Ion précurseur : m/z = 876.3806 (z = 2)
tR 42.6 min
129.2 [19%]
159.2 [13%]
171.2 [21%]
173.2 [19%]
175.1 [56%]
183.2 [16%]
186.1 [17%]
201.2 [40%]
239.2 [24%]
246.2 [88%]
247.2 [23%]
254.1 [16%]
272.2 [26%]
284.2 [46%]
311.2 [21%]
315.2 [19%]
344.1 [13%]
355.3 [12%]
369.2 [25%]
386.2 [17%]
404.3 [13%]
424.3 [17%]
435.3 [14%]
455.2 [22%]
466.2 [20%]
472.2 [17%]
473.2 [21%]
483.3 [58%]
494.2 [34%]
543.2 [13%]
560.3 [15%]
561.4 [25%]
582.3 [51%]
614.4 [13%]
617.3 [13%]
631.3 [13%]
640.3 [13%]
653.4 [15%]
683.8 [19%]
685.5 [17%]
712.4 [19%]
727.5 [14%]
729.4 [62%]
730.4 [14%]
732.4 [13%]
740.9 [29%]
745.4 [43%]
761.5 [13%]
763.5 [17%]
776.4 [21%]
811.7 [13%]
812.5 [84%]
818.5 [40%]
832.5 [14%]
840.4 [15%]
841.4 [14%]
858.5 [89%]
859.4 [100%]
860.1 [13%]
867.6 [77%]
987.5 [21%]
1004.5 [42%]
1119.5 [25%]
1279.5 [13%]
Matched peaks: y1 = 175.1, y2 = 369.2, y3 = 483.3, y4 = 582.3, y5 = 729.4, y7 = 1004.5, y8 = 1119.5, y8 2+ = 560.3, y9 = 1279.5, y9 2+ = 640.3, y10 2+ = 683.8, y11 2+ = 740.9, y12 2+ = 776.4, b2 = 201.2, b3 = 272.2, b4 = 386.2, b5 = 473.2, y3-NH3 = 466.2, y5-NH3 = 712.4, y6-H2O = 858.5, y7-NH3 = 987.5, b2-H2O = 183.2, b3-H2O = 254.1, b5-H2O = 455.2, a2 = 173.2, precursor-H2O 2+ = 867.6, y5 iso1 = 730.4
Likeliest peptide: EAANSC(cam)DQFFVNH(cam)R
Confidence in the match: 0.75
Other possibilities: something else (0.25)

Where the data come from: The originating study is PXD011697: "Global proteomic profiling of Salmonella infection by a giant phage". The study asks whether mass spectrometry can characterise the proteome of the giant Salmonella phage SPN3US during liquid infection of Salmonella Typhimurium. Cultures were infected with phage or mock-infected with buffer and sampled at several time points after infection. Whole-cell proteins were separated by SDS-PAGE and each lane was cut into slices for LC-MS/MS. Sample conditions: organism: Salmonella enterica serovar Typhimurium; material: cells; medium: M9CA medium with glucose. Proteins were cut into peptides with trypsin. Spectra were acquired on Orbitrap Fusion Lumos. Fragments were measured at unit resolution, so match them within 0.5 m/z.